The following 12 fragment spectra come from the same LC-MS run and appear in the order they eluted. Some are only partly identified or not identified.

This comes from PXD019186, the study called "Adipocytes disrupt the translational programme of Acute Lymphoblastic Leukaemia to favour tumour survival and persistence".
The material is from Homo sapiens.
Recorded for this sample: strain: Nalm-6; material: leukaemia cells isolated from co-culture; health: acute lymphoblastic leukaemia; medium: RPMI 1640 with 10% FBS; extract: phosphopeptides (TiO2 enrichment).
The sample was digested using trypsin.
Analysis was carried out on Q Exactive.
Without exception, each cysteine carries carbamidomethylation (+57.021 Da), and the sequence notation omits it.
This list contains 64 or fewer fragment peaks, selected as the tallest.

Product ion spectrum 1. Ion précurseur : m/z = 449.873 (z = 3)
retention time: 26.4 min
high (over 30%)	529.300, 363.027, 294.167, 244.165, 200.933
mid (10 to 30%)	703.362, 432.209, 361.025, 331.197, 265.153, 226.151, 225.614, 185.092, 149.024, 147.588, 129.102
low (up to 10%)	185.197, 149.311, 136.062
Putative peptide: RHSS(ph)PSSPTSPK
How sure: leaning, 75%
Close rivals: RHS(ph)SPSSPTSPK (doubtful, 25%)
Source protein: Cyclin-dependent kinase 14 (CDK14, O94921)
Observed mass: 1346.597 Da
Marked peaks, assuming the first: 129.102 y1-H2O | 147.588 b2^2 | 185.092 internal-PS | 225.614 b4-H3PO4^2 | 244.165 y2 | 265.153 y5^2 | 294.167 b2 | 331.197 y3 | 529.300 y5 | 703.362 y7

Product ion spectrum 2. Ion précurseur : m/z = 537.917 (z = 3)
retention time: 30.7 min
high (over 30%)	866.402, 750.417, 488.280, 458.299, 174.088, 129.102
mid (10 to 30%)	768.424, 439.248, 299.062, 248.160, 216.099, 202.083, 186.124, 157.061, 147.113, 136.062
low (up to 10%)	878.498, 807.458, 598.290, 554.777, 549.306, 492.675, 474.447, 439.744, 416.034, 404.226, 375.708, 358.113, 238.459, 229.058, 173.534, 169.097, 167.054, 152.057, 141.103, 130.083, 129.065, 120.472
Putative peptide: NSSQSGGKPGSS(ph)PITK
How sure: leaning, 70%
Close rivals: NSSQSGGKPGS(ph)SPITK (doubtful, 15%)
Source protein: Mediator of RNA polymerase II transcription subunit 1 (MED1, Q15648)
Observed mass: 1610.729 Da
Marked peaks, assuming the first: 129.102 y1-H2O | 147.113 y1 | 174.088 a2 | 202.083 b2 | 248.160 y2 | 458.299 y4 | 549.306 y12-H3PO4^2 | 554.777 y11^2 | 598.290 y12^2 | 768.424 y8-H3PO4 | 866.402 y8

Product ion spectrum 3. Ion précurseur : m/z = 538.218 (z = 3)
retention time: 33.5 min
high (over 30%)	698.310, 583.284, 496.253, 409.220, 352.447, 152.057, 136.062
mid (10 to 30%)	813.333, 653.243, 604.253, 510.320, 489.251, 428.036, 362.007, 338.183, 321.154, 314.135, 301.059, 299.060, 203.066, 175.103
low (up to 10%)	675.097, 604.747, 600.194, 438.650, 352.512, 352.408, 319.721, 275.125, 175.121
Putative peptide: IGHHS(ph)TSDDSSAYR
How sure: tentative, 50%
Close rivals: IGHHST(ph)SDDSSAYR (doubtful, 25%); IGHHSTS(ph)DDSSAYR (doubtful, 25%)
Source protein: 2-oxoisovalerate dehydrogenase subunit alpha, mitochondrial (BCKDHA, P12694)
Observed mass: 1611.632 Da
Marked peaks, assuming the first: 175.121 y1 | 203.066 internal-SD | 275.125 internal-HH | 321.154 y2-NH3 | 338.183 y2 | 409.220 y3 | 496.253 y4 | 583.284 y5 | 604.253 y11-H3PO4^2 | 653.243 y11^2 | 698.310 y6 | 813.333 y7

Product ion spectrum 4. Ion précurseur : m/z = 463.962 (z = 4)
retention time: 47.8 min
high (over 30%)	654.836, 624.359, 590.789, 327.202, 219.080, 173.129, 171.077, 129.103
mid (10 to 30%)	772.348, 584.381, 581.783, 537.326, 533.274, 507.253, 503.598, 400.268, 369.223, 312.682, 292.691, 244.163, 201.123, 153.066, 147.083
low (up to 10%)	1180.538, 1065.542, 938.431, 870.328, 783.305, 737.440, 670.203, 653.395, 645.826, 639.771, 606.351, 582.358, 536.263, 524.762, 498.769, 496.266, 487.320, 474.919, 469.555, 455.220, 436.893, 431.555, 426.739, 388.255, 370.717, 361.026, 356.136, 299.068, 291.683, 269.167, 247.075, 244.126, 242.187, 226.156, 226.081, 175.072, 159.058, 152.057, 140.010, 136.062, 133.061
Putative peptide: DMSLKDS(ph)GSDLSHRPK
How sure: fairly confident, 90%
Close rivals: DMSLKDSGS(ph)DLSHRPK (doubtful, 5%)
Explained intensity: 57%
Backbone bonds with an ion: 11 of 15
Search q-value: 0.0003
Source protein: Histone acetyltransferase KAT7 (KAT7, O95251)
Observed mass: 1851.819 Da
Marked peaks, assuming the first: 129.103 y1-H2O | 173.129 internal-SL-CO | 201.123 internal-SL | 219.080 a2 | 226.156 y2-H2O | 242.187 internal-LK | 244.163 y2 | 247.075 b2 | 269.167 y4^2 | 312.682 y5^2 | 369.223 y6^2 | 400.268 y3 | 426.739 y7^2 | 469.555 y12^3 | 498.769 y9^2 | 507.253 y13^3 | 533.274 y10-H3PO4^2 | 536.263 y14^3 | 537.326 y4 | 590.789 y11-H3PO4^2 | 606.351 y5-H2O | 624.359 y5 | 639.771 y11^2 | 654.836 y12-H3PO4^2 | 737.440 y6 | 1065.542 y10-H3PO4

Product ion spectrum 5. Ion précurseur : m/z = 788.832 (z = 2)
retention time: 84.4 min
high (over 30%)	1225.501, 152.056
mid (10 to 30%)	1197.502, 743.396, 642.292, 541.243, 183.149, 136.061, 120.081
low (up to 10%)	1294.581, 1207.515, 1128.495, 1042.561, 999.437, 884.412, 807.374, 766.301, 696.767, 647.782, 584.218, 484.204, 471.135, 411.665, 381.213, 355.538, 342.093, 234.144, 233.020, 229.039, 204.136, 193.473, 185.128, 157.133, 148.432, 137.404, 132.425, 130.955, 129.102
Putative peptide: LAPS(ph)EDELTCFSK
How sure: confident, 99%
Explained intensity: 35%
Backbone bonds with an ion: 8 of 12
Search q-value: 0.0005
Source protein: Activating transcription factor 7-interacting protein 1 (ATF7IP, Q6VMQ6)
Observed mass: 1575.649 Da
Marked peaks: 120.081 immonium F | 129.102 y1-H2O | 157.133 a2 | 185.128 b2 | 234.144 y2 | 381.213 y3 | 541.243 y4 | 642.292 y5 | 647.782 y11-H3PO4^2 | 696.767 y11^2 | 884.412 y7 | 999.437 y8 | 1128.495 y9 | 1197.502 y10-H3PO4 | 1294.581 y11-H3PO4

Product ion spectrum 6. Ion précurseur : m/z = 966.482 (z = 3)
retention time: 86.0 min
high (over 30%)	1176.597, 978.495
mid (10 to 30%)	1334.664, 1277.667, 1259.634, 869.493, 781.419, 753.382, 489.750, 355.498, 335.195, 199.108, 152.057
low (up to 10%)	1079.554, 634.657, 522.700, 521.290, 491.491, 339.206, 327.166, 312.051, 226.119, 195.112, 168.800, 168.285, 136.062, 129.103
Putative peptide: LS(ph)VGSVTSRPSTPTLGTPTPQTMSVSTK
How sure: tentative, 45%
Close rivals: LSVGS(ph)VTSRPSTPTLGTPTPQTMSVSTK (doubtful, 15%); LSVGSVTSRPST(ph)PTLGTPTPQTMSVSTK (doubtful, 10%); LSVGSVTS(ph)RPSTPTLGTPTPQTMSVSTK (doubtful, 10%)
Observed mass: 2896.424 Da
Marked peaks, assuming the first: 129.103 y1-H2O | 199.108 internal-TP | 226.119 internal-PQ | 327.166 internal-TPQ | 335.195 y3 | 339.206 b4-H3PO4 | 489.750 y9^2 | 521.290 y5 | 753.382 y7 | 869.493 b9-H3PO4 | 978.495 y9 | 1079.554 y10 | 1176.597 y11 | 1259.634 y25^2 | 1334.664 y13

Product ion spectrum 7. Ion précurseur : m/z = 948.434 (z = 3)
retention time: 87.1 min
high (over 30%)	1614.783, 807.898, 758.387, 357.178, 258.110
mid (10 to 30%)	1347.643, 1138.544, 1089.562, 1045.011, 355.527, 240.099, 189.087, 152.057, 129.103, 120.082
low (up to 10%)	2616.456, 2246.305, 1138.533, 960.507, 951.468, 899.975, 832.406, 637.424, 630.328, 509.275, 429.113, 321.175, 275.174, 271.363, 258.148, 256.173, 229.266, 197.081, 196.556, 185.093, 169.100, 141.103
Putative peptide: TSS(ph)VLGMSVESAPAVEEEKGEELEQK
How sure: fairly confident, 85%
Explained intensity: 58%
Backbone bonds with an ion: 9 of 25
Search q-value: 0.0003
Source protein: TP53-binding protein 1 (TP53BP1, Q12888)
Observed mass: 2842.280 Da
Marked peaks: 129.103 y1-H2O | 189.087 b2 | 258.110 b3-H3PO4 | 258.148 y2-NH3 | 275.174 y2 | 357.178 b4-H3PO4 | 807.898 y14^2 | 832.406 y7 | 951.468 y17^2 | 960.507 y8 | 1089.562 y9 | 1138.533 y21^2 | 1347.643 y11 | 1614.783 y14

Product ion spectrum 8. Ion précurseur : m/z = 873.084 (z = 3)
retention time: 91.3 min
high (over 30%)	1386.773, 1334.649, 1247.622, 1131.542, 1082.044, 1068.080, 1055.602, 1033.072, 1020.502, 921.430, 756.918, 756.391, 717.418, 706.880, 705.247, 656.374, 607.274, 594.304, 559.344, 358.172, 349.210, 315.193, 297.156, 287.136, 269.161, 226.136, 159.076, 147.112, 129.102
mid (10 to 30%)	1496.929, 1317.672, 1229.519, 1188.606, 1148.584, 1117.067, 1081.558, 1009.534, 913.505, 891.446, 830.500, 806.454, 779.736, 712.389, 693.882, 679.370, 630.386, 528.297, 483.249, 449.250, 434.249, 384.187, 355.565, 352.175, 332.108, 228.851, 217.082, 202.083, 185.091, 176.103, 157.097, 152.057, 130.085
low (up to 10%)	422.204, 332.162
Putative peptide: TGQAGSLS(ph)GS(ph)PKPFSPQLSAPITTK
How sure: leaning, 70%
Close rivals: TGQAGS(ph)LSGS(ph)PKPFSPQLSAPITTK (doubtful, 15%); TGQAGS(ph)LS(ph)GSPKPFSPQLSAPITTK (doubtful, 10%)
Source protein: MYND-type zinc finger-containing chromatin reader ZMYND8 (ZMYND8, Q9ULU4)
Observed mass: 2616.230 Da
Marked peaks, assuming the first: 129.102 y1-H2O | 130.085 y1-NH3 | 147.112 y1 | 159.076 b2 | 287.136 b3 | 332.162 internal-PFS | 349.210 y3 | 358.172 b4 | 559.344 y5 | 630.386 y6 | 693.882 y13^2 | 717.418 y7 | 806.454 y15^2 | 830.500 y8 | 1009.534 y19-H3PO4^2 | 1055.602 y10 | 1081.558 y21-H3PO4^2 | 1117.067 y22-H3PO4^2 | 1386.773 y13

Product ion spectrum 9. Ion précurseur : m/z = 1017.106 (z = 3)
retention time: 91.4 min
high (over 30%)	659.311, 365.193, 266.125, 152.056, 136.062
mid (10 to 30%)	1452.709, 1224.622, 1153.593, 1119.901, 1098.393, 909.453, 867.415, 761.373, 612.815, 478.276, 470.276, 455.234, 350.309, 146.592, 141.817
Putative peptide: AGHVLSSSAGNS(ph)APNS(ph)PMAMLHIGSNPER
How sure: doubtful, 25%
Close rivals: AGHVLSSS(ph)AGNSAPNS(ph)PMAMLHIGSNPER (doubtful, 25%); AGHVLSS(ph)SAGNSAPNS(ph)PMAMLHIGSNPER (doubtful, 20%); AGHVLS(ph)SSAGNSAPNS(ph)PMAMLHIGSNPER (doubtful, 15%)
Observed mass: 3048.296 Da
Marked peaks, assuming the first: 266.125 b3 | 365.193 b4 | 455.234 y8^2 | 478.276 b5 | 612.815 y11^2 | 659.311 y6 | 761.373 y14-H3PO4^2 | 909.453 y8 | 1153.593 y10 | 1224.622 y11 | 1452.709 y13

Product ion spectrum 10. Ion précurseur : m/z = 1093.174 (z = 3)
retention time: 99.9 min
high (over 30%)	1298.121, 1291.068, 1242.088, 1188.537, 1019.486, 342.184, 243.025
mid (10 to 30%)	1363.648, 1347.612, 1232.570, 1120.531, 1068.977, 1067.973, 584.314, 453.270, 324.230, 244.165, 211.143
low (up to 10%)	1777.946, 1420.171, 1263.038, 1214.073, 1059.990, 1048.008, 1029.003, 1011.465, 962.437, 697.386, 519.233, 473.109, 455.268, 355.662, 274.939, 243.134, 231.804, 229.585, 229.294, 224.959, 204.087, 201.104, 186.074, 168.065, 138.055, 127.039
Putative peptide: MPLLELGGETTPPLSTERS(ph)PEAVGSECPSR
How sure: leaning, 65%
Close rivals: MPLLELGGETTPPLS(ph)TERSPEAVGSECPSR (doubtful, 15%); MPLLELGGETTPPLST(ph)ERSPEAVGSECPSR (doubtful, 10%)
Source protein: Beta/gamma crystallin domain-containing protein 1 (CRYBG1, Q9Y4K1)
Observed mass: 3276.500 Da
Marked peaks, assuming the first: 201.104 a2 | 211.143 internal-PL | 243.134 internal-LE | 324.230 internal-PLL | 342.184 b3 | 453.270 internal-PLLE | 455.268 b4 | 519.233 y4 | 584.314 b5 | 697.386 b6 | 962.437 y9 | 1019.486 y19-H3PO4^2 | 1120.531 y21-H3PO4^2 | 1188.537 y11 | 1242.088 y24-H3PO4^2 | 1291.068 y24^2 | 1347.612 y25^2

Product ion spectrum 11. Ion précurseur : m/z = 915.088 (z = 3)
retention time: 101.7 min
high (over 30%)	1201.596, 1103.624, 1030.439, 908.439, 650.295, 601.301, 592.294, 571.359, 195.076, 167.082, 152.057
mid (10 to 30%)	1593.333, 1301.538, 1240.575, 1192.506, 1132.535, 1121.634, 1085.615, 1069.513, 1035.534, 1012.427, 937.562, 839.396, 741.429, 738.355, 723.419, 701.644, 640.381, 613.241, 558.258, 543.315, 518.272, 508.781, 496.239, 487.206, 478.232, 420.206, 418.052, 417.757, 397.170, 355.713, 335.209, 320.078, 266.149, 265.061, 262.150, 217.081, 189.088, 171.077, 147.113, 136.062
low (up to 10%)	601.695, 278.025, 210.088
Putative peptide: EPTSVSENEGISTIPS(ph)PVTS(ph)PVLSR
How sure: fairly confident, 90%
Explained intensity: 46%
Backbone bonds with an ion: 7 of 24
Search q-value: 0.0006
Source protein: Phospholipase DDHD1 (DDHD1, Q8NEL9)
Observed mass: 2742.242 Da
Marked peaks: 171.077 internal-TS-H2O | 189.088 internal-TS | 217.081 internal-SE | 262.150 y2 | 265.061 internal-PS(ph) | 397.170 b4-H2O | 420.206 y7^2 | 496.239 b5-H2O | 518.272 y9^2 | 571.359 y5 | 601.301 y11-H3PO4^2 | 640.381 y6-H3PO4 | 650.295 y11^2 | 738.355 y6 | 741.429 y7-H3PO4 | 839.396 y7 | 937.562 y9-H3PO4 | 1012.427 b10-H2O | 1030.439 b10 | 1035.534 y9 | 1201.596 y11-H3PO4

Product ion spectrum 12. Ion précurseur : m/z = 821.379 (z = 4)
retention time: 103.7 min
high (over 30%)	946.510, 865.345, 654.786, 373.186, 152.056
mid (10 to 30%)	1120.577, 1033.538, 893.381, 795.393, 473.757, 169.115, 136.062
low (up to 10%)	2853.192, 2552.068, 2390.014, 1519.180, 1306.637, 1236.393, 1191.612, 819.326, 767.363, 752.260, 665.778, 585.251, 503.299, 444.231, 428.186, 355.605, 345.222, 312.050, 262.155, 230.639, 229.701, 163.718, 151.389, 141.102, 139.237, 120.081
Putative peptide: RSDS(ph)PEIPFQAAAGPSDGLDASSPGNSFVGLR
How sure: leaning, 75%
Close rivals: RS(ph)DSPEIPFQAAAGPSDGLDASSPGNSFVGLR (doubtful, 15%)
Source protein: TP53-binding protein 1 (TP53BP1, Q12888)
Observed mass: 3281.487 Da
Marked peaks, assuming the first: 120.081 immonium F | 345.222 y3 | 373.186 internal-PFQ | 428.186 b4-H3PO4 | 473.757 y9^2 | 585.251 internal-PSDGLD | 654.786 b11^2 | 752.260 b6 | 767.363 b7-H3PO4 | 865.345 b7 | 946.510 y9 | 1033.538 y10 | 1120.577 y11 | 1191.612 y12 | 1306.637 y13